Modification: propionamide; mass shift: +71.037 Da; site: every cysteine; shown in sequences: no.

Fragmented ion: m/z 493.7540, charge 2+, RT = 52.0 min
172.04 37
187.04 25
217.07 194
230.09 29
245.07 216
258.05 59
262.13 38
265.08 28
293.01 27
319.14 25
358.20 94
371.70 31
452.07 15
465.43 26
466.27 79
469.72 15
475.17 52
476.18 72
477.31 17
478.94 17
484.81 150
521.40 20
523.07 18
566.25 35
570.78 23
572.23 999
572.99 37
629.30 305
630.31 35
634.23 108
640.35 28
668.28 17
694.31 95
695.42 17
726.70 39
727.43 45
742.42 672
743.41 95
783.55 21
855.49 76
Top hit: MLIYFN(deam)GK
Match probability: 0.98
Calculated mass: 985.4943 Da | Bonds covered: 5 of 7 | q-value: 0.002 | Measured neutral mass: 985.493 Da
Marked peaks: 187.04 = y2-NH3, 217.07 = a2, 245.07 = b2, 319.14 = y3, 358.20 = b3, 371.70 = y6(2+), 466.27 = y4, 484.81 = p-H2O(2+), 521.40 = b4, 629.30 = y5, 630.31 = y5 iso1, 640.35 = a5, 668.28 = b5, 742.42 = y6, 743.41 = y6 iso1, 855.49 = y7

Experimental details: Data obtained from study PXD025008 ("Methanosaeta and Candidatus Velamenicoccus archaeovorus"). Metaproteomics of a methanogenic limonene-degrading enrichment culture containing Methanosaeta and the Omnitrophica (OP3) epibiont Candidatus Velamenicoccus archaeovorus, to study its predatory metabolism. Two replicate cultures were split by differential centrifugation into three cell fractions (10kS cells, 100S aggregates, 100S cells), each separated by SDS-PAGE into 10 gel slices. Recorded for this sample: run type: fraction series; organism: Methanosaeta and Candidatus Velamenicoccus archaeovorus (enrichment culture); material: cells; medium: methanogenic medium with limonene as carbon source; extract: 10 000 S pellet (10kS cells); fraction: gel slice 02. Enzyme: trypsin. For these measurements the instrument was LTQ Orbitrap Velos and fragmentation was done by CID. Fragment m/z values are accurate only to about 0.5.